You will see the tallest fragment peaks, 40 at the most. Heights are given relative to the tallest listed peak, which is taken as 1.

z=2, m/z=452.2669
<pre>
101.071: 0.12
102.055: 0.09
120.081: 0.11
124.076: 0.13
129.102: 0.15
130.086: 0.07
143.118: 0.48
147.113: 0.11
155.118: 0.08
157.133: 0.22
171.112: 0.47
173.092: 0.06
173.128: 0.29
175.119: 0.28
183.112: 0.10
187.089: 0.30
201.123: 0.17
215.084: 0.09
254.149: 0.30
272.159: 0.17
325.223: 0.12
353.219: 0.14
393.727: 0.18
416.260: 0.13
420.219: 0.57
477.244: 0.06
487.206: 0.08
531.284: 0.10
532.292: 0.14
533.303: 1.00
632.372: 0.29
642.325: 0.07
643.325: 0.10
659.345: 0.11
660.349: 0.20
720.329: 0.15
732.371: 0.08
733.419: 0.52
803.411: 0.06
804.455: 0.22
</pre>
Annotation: 175.119 = y1 | 420.219 = y4 | 533.303 = y5 | 632.372 = y6 | 733.419 = y7 | 804.455 = y8 | 171.112 = b2 | 272.159 = b3 | 393.727 = y8-H2O²⁺ | 254.149 = b3-H2O | 353.219 = b4-H2O | 143.118 = a2 | 173.092 = internal AT | 173.128 = internal TV-CO | 183.112 = internal TV-H2O | 201.123 = internal TV
Matches:
1) VATVIGTSR (prob. 99%)
Modifications: none
Explained intensity: 65%
Cleavages seen: 6 of 8
Precursor neutral mass: 902.519 Da
Order not fixed by the main ion series: G6-S8

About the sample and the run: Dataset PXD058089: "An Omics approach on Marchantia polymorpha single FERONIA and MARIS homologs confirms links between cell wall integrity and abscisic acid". The sample was prepared from Marchantia polymorpha. The sample: run type: fraction series; material: thallus with rhizoids; pooled conditions: Tak-1, Tak-2, Mpfer-1, Mpmri-1; extract: strong cation exchange fractionation; fraction: SCX fraction 6. Proteolytic enzyme: trypsin. Run on Q Exactive Plus, fragmented with HCD.